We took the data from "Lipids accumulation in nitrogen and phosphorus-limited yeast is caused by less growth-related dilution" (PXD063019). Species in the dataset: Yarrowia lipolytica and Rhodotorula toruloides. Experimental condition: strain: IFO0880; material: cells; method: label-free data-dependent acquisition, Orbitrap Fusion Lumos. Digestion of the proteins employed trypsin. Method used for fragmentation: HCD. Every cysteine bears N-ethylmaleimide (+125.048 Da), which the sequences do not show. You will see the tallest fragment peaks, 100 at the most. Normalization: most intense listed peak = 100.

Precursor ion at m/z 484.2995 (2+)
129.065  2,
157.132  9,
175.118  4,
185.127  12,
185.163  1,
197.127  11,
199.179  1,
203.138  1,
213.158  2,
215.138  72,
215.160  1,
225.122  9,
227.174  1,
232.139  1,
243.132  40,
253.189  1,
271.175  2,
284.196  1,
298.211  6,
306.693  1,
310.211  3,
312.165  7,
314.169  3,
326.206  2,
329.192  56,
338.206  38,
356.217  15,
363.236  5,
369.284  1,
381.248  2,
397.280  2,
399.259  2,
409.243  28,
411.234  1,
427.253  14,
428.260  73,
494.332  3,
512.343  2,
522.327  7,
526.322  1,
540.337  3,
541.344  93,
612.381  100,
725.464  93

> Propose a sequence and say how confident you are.
EILAIVPGR - very high

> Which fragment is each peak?
y6 (612.38) | y5 (541.34) | y7 (725.46) | y4 (428.26) | a2 (215.14) | y3 (329.19) | b2 (243.13) | b3-H2O (338.21) | b4-H2O (409.24) | b3 (356.22) | b4 (427.25) | internal LA (185.13) | internal VP (197.13) | b2-H2O (225.12) | internal LA-CO (157.13) | y3-NH3 (312.17) | b5-H2O (522.33) | internal ILA (298.21) | y7++ (363.24) | y1 (175.12) | internal IVP (310.21) | b5 (540.34) | y5++ (271.18) | internal IV (213.16) | internal AIVP (381.25) | a4 (399.26) | a5 (512.34) | internal LAIV (397.28) | internal IL (227.17) | internal IV-CO (185.16) | internal IL-CO (199.18) | y4-NH3 (411.23) | y2 (232.14) | internal AIV (284.20) | y6++ (306.69)

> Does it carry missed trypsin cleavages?
It has none.

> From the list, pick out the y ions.
y1, y2, y3, y4, y5, y6 and y7.

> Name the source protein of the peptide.
Transaldolase (FGENESH: predicted gene_12.96, A0A0K3CNM1, Rhodotorula toruloides), residues 1106 to 1114 (not unique: other genes encoding it, 2).